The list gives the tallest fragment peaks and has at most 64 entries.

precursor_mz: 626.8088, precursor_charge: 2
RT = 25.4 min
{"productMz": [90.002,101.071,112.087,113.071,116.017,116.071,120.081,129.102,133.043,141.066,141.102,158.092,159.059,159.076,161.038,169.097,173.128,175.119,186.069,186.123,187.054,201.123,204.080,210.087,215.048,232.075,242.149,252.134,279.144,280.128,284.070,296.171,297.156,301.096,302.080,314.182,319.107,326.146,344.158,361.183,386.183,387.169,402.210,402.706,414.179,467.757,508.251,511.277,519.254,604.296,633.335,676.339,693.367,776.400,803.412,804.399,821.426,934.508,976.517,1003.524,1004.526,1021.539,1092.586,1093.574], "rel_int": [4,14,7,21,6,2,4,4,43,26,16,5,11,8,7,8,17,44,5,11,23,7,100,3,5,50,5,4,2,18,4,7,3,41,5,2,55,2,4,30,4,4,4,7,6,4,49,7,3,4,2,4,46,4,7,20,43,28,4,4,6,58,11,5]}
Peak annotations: y1 175.119, y3 361.183, y4 508.251, y5 693.367, y6 821.426, y7 934.508, y7²⁺ 467.757, y8 1021.539, y8²⁺ 511.277, y9 1092.586, b2 232.075, b3 319.107, y1-NH3 158.092, y3-NH3 344.158, y5-NH3 676.339, y6-H2O 803.412, y6-NH3 804.399, y6-H2O²⁺ 402.210, y6-NH3²⁺ 402.706, y8-H2O 1003.524, b3-H2O 301.096, b4-H2O 414.179, a1 133.043, a2 204.080, int. AS-H2O 141.066, int. AS 159.076, int. SL-CO 173.128, int. SL 201.123, int. LQ 242.149, int. QK(cam) 314.182, int. K(cam)FGE 519.254, imm(Q) 101.071, imm(R-NH3) 112.087, imm(F) 120.081
Possible sequences:
1. C(cam)ASLQK(cam)FGER, probability 45%
2. C(cam)ASIQK(cam)FGER, probability 45%
Precursor neutral mass: 1251.603 Da

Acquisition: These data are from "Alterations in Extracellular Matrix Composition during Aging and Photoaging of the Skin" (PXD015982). The biological material was derived from Homo sapiens. Sample conditions: material: skin, inner arm (sun-protected); extract: cellular fraction (NaCl/CHAPS). Proteins were proteolysed with trypsin. Mass spectrometer: LTQ Orbitrap Velos.